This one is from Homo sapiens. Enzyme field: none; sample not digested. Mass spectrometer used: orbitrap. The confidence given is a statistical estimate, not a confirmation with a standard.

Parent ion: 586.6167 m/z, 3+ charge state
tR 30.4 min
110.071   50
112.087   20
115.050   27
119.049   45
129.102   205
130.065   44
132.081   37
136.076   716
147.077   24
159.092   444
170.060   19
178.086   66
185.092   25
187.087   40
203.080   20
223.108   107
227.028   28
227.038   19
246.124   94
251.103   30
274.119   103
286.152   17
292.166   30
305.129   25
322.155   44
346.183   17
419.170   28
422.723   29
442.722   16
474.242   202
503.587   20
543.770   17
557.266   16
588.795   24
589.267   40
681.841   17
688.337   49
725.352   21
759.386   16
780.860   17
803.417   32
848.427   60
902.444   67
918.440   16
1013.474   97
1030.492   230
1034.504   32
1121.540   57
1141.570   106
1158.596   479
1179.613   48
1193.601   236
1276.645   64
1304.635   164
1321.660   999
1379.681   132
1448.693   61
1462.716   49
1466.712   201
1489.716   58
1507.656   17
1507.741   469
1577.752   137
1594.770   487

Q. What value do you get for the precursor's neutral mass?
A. By the relation M = (m/z − 1.00728) × 3, M is 1756.828 Da.

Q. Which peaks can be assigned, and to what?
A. 147.077 [y1], 474.242 [y4], 589.267 [y5], 688.337 [y6], 422.723 [y7 2+], 1030.492 [y9], 1158.596 [y10], 1321.660 [y11], 1507.741 [y12], 1594.770 [y13], 251.103 [b2], 286.152 [y2-NH3], 1013.474 [y9-NH3], 1141.570 [y10-NH3], 1304.635 [y11-NH3], 1489.716 [y12-H2O], 1577.752 [y13-NH3], 419.170 [b3-H2O], 223.108 [a2], 246.124 [internal SW-CO], 274.119 [internal SW], 292.166 [internal YK], 112.087 [imm(R-NH3)], 136.076 [imm(Y)], 159.092 [imm(W)]

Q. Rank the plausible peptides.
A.
1. YSWYKGERVDGNRQ (99%)

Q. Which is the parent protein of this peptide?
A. Cell adhesion molecule CEACAM1 (CEACAM1, P13688), residues 65 to 78 (other genes whose proteins hold it: 1).

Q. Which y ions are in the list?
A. y1, y4, y5, y6, y7, y9, y10, y11, y12 and y13.

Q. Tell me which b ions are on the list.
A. b2.